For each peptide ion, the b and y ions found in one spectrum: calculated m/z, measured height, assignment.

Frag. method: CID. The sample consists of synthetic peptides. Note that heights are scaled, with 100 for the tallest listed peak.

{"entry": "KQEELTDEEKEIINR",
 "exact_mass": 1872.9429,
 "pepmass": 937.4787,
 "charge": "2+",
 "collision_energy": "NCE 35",
 "mz_values": [873.431, 1030.553, 1246.627, 844.405, 1359.627, 772.468, 1145.580, 901.510, 515.246, 809.402, 1488.754, 644.373, 1617.797, 1230.585, 1472.712, 402.246, 1102.490, 973.447, 744.881, 1585.796, 386.203, 628.330, 1699.839, 729.378, 289.162, 623.817, 680.317, 736.859, 850.423, 615.796, 487.227, 551.749, 573.293, 793.401, 1745.855],
 "intensity_values": [100, 79, 70, 59, 51, 48, 45, 42, 34, 31, 31, 29, 22, 19, 18, 14, 12, 11, 10, 10, 9, 9, 9, 6, 5, 5, 5, 5, 5, 3, 2, 2, 1, 1, 1],
 "assignment": ["y14^2+", "y8", "y10", "b7", "b11", "y6", "y9", "y7", "b4", "y13^2+", "y12", "y5", "y13", "b10", "b12", "y3", "b9", "b8", "y12^2+", "b13", "b3", "b5", "b14", "b6", "y2", "y10^2+", "b11^2+", "b12^2+", "b14^2+", "b10^2+", "b8^2+", "b9^2+", "y9^2+", "b13^2+", "y14"]}

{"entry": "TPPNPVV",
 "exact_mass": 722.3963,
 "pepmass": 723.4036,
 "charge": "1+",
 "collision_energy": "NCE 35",
 "mz_values": [525.303, 314.207, 606.325, 410.203, 507.256, 428.250],
 "intensity_values": [100, 22, 12, 10, 4, 1],
 "assignment": ["y5", "y3", "b6", "b4", "b5", "y4"]}

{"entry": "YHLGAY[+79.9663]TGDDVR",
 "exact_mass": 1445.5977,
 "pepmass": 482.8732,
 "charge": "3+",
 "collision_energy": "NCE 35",
 "mz_values": [443.678, 274.187, 561.263, 471.235, 504.241, 472.189, 587.216, 331.659, 393.155, 529.703, 636.750, 389.214, 785.302, 662.310, 542.272, 175.119, 301.130, 453.174, 281.135, 414.214, 573.745, 252.624, 886.349, 517.203, 488.692, 642.274, 195.111, 236.121, 271.640, 207.610, 905.340, 943.371],
 "intensity_values": [100, 97, 82, 78, 57, 48, 48, 45, 39, 36, 36, 35, 32, 27, 25, 19, 14, 12, 11, 11, 8, 6, 6, 5, 4, 4, 2, 2, 2, 1, 1, 1],
 "assignment": ["b7^2+", "y2", "y5", "b4", "y4", "b8^2+", "b10^2+", "y6^2+", "b6^2+", "b9^2+", "b11^2+", "y3", "b6", "y6", "b5", "y1", "b2", "y7^2+", "y5^2+", "b3", "y10^2+", "y4^2+", "b7", "y9^2+", "y8^2+", "y11^2+", "y3^2+", "b4^2+", "b5^2+", "b3^2+", "y7", "b8"]}

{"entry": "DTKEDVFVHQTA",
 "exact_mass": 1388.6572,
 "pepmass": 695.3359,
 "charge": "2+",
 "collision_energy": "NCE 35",
 "mz_values": [637.822, 600.288, 801.425, 934.452, 650.812, 456.220, 587.299, 1071.510, 916.452, 1045.495, 589.246, 702.357, 536.259, 555.289, 835.383, 474.219, 688.315, 319.161, 401.216, 523.251, 1199.569, 345.177, 458.730, 467.729, 1173.590],
 "intensity_values": [100, 45, 39, 38, 36, 35, 27, 23, 19, 19, 16, 14, 13, 13, 13, 9, 7, 4, 4, 3, 3, 2, 2, 2, 2],
 "assignment": ["y11^2+", "b10^2+", "y7", "b8", "b11^2+", "y4", "y10^2+", "b9", "y8", "y9", "b5", "y6", "b9^2+", "y5", "b7", "b4", "b6", "y3", "y7^2+", "y9^2+", "b10", "b3", "y8^2+", "b8^2+", "y10"]}

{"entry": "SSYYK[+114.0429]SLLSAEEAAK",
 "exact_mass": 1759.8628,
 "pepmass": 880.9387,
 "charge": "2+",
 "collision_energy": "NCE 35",
 "mz_values": [1018.542, 705.341, 712.375, 818.425, 743.336, 1056.536, 931.509, 618.309, 943.452, 1260.679, 793.907, 630.843, 830.368, 1143.568, 1614.765, 547.272, 1543.728, 837.423, 418.230, 501.198, 1343.648, 1214.605, 1472.690, 338.135, 807.886, 472.230, 736.849, 772.367, 1423.743, 289.187, 353.174, 528.772, 672.328, 572.288, 509.774],
 "intensity_values": [100, 99, 54, 52, 51, 44, 30, 28, 25, 24, 20, 15, 15, 14, 14, 13, 12, 10, 9, 9, 7, 6, 6, 5, 5, 4, 4, 4, 4, 3, 3, 3, 3, 2, 1],
 "assignment": ["y10", "y7", "y12^2+", "y8", "b5", "b8", "y9", "y6", "b7", "y11", "y13^2+", "y11^2+", "b6", "b9", "b14", "y5", "b13", "y14^2+", "y4", "b4", "b11", "b10", "b12", "b3", "b14^2+", "b7^2+", "b12^2+", "b13^2+", "y12", "y3", "y7^2+", "b8^2+", "b11^2+", "b9^2+", "y10^2+"]}